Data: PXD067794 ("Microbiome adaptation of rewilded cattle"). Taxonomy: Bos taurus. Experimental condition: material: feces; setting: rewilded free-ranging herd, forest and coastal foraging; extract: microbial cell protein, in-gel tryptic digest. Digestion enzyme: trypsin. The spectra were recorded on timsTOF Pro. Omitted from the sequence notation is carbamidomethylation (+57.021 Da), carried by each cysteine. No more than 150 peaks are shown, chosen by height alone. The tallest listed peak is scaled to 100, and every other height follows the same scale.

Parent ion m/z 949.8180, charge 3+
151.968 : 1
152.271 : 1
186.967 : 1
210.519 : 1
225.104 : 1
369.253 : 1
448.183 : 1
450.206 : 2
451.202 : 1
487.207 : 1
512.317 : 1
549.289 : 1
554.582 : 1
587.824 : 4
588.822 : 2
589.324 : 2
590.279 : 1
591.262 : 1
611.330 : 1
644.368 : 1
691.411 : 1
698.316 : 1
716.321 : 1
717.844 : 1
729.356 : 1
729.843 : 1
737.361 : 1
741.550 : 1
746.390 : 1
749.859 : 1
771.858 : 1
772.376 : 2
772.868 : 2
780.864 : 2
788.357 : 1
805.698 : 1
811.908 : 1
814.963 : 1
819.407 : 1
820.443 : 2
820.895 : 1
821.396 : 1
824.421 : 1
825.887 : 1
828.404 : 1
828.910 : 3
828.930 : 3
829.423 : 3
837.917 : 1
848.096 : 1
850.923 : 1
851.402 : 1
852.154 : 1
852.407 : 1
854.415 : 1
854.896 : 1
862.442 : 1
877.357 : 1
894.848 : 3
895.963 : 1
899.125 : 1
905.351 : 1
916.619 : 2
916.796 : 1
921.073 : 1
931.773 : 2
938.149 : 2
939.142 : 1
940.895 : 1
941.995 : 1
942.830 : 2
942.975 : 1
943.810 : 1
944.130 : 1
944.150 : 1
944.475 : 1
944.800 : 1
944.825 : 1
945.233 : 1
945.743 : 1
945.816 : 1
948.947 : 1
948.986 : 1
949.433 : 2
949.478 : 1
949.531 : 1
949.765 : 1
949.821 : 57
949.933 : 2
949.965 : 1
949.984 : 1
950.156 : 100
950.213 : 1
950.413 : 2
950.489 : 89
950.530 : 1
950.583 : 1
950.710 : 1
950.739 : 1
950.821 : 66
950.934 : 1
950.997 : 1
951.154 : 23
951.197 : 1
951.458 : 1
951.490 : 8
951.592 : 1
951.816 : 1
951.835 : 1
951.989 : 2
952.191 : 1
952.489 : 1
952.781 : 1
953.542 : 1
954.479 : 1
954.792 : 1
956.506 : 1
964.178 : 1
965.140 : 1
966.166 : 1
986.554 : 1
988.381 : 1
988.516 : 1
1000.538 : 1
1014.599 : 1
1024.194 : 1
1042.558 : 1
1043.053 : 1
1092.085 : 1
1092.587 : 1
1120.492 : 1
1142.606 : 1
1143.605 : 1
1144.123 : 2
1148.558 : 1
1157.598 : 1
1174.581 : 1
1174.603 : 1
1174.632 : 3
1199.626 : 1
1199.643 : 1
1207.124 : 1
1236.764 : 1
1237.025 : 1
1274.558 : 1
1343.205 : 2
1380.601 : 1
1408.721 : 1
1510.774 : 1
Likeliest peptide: YTNANTPDRLQQASLPLLSNTNCKK [good]
PTMs: only the fixed ones
Precursor mass error: -0.8 ppm
Bonds covered: 11 of 24
Measured neutral mass: 2846.432 Da
Order not shown by the fragments: Y1-A4, P7-D8, R9-A13, P16-L18, N20-T21, C23-K25
Peak annotations:
949.821	precursor³⁺
587.824	y10²⁺
828.910	b15-NH3²⁺
1174.632	y10
780.864	b14²⁺
450.206	b4
772.376	b14-NH3²⁺
943.810	precursor-H2O³⁺
771.858	b14-H2O²⁺
944.130	precursor-NH3³⁺
1092.587	y19²⁺ 13C
944.150	precursor-H2O³⁺ 13C
877.357	b8
644.368	y11²⁺
828.404	b15-H2O²⁺
1157.598	y10-NH3
1142.606	y20²⁺
1092.085	y19²⁺
1042.558	b19²⁺
851.402	y7
1199.643	y21²⁺
549.289	y4
737.361	b13²⁺
1207.124	b22²⁺